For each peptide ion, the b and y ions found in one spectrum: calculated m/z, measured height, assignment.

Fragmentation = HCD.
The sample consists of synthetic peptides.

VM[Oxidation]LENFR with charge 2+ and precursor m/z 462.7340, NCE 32
175.119: 8 y1
247.111: 18 b2
322.187: 4 y2
360.195: 2 b3
413.200: 5 y6(2+)
436.230: 16 y3
565.273: 31 y4
678.357: 100 y5
825.392: 16 y6

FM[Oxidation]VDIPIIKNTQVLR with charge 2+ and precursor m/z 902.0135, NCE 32
175.119: 5 y1
288.203: 1 y2
295.111: 25 b2
394.180: 5 b3
486.303: 1 y8(2+)
509.206: 24 b4
591.372: 18 y10(2+)
616.378: 2 y5
622.291: 3 b5
647.914: 7 y11(2+)
730.421: 7 y6
754.962: 3 y13(2+)
858.516: 10 y7
971.600: 10 y8
1084.684: 4 y9
1181.736: 100 y10
1294.821: 7 y11
1409.848: 9 y12
1508.916: 8 y13

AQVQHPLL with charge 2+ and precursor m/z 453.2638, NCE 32
132.102: 12 y1
200.103: 100 b2
245.186: 9 y2
299.171: 8 b3
342.239: 54 y3
427.230: 3 b4
479.298: 31 y4
564.289: 9 b5
607.356: 11 y5
661.342: 2 b6
706.425: 53 y6
774.426: 2 b7
834.483: 2 y7

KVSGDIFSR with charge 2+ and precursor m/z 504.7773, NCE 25
228.171: 9 b2
409.219: 2 y3
487.251: 7 b5
522.303: 11 y4
694.352: 9 y6
781.384: 100 y7
880.452: 48 y8

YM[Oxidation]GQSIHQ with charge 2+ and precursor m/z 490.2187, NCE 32
147.076: 23 y1
284.135: 75 y2
311.106: 17 b2
368.127: 4 b3
397.219: 8 y3
408.687: 7 y7(2+)
484.251: 20 y4
496.186: 4 b4
583.218: 2 b5
612.310: 5 y5
669.331: 100 y6
816.367: 28 y7

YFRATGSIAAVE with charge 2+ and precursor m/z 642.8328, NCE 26
148.060: 27 y1
247.129: 54 y2
318.166: 6 y3
389.203: 3 y4
392.193: 2 b7(2+)
448.735: 19 b8(2+)
467.240: 2 b3
484.253: 65 b9(2+)
519.772: 35 b10(2+)
538.277: 2 b4
569.306: 4 b11(2+)
639.325: 3 b5
696.346: 1 b6
783.378: 9 b7
896.462: 18 b8
967.500: 33 b9
974.527: 2 y10
1038.537: 100 b10
1137.605: 9 b11

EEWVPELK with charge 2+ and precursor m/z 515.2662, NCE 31
147.113: 3 y1
259.092: 8 b2
260.197: 22 y2
389.239: 3 y3
445.172: 3 b3
486.292: 100 y4
585.361: 15 y5
771.440: 14 y6

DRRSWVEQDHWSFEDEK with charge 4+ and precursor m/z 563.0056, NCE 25
276.155: 33 y2
437.206: 11 b10(3+)
499.232: 11 b11(3+)
528.243: 11 b12(3+)
586.776: 17 b9(2+)
620.280: 6 b14(3+)
655.305: 33 b10(2+)
658.622: 100 b15(3+)
701.637: 11 b16(3+)
754.325: 17 y6
940.405: 6 y7

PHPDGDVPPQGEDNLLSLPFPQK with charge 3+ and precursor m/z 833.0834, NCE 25
235.119: 10 b2
372.224: 29 y3
408.188: 10 b8(2+)
613.775: 10 b12(2+)
616.345: 48 y5
619.247: 5 b6
671.289: 10 b13(2+)
718.315: 90 b7
728.310: 33 b14(2+)
729.429: 14 y6
784.852: 81 b15(2+)
816.461: 57 y7
841.394: 38 b16(2+)
884.910: 24 b17(2+)
890.467: 100 y16(2+)
929.545: 38 y8
941.453: 24 b18(2+)
997.515: 95 y18(2+)
1040.480: 10 b10
1063.513: 19 b20(2+)
1083.539: 10 y20(2+)
1271.699: 10 y11
1457.763: 10 y13

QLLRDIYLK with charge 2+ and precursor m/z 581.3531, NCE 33
147.113: 74 y1
242.150: 4 b2
260.197: 36 y2
313.685: 6 b5(2+)
370.227: 9 b6(2+)
423.260: 9 y3
451.758: 5 b7(2+)
508.300: 2 b8(2+)
511.335: 2 b4
536.344: 8 y4
626.362: 33 b5
739.446: 48 b6
807.472: 5 y6
902.509: 100 b7
920.556: 15 y7
1015.594: 41 b8
1033.641: 11 y8

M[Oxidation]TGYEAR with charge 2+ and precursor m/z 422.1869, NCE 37
175.119: 71 y1
246.156: 100 y2
249.090: 8 b2
375.199: 68 y3
538.262: 33 y4
595.283: 91 y5
696.331: 14 y6

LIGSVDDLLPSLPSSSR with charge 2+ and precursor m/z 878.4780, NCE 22
227.175: 2 b2
371.229: 2 b4
470.297: 2 b5
533.268: 25 y5
585.324: 3 b6
646.352: 2 y6
700.351: 8 b7
733.384: 2 y7
765.394: 4 y15(2+)
813.435: 17 b8
821.936: 2 y16(2+)
830.437: 100 y8
926.519: 28 b9
943.521: 17 y9
1056.605: 3 y10
1110.604: 1 b11
1171.632: 3 y11
1223.688: 6 b12
1286.659: 8 y12
1385.727: 2 y13
1529.781: 3 y15

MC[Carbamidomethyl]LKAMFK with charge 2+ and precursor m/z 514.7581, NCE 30
147.113: 87 y1
292.078: 85 b2
294.181: 46 y2
405.162: 18 b3
425.222: 17 y3
449.238: 93 y7(2+)
496.259: 47 y4
533.257: 7 b4
604.295: 29 b5
624.354: 55 y5
735.335: 24 b6
737.438: 100 y6
882.403: 19 b7
897.469: 68 y7

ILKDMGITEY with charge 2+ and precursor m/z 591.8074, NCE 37
182.081: 100 y1
227.175: 9 b2
311.124: 6 y2
355.270: 2 b3
412.171: 4 y3
436.749: 2 b8(2+)
470.297: 20 b4
601.338: 5 b5
658.359: 35 b6
771.443: 14 b7
872.491: 5 b8
956.439: 13 y8
1001.534: 2 b9
1069.523: 3 y9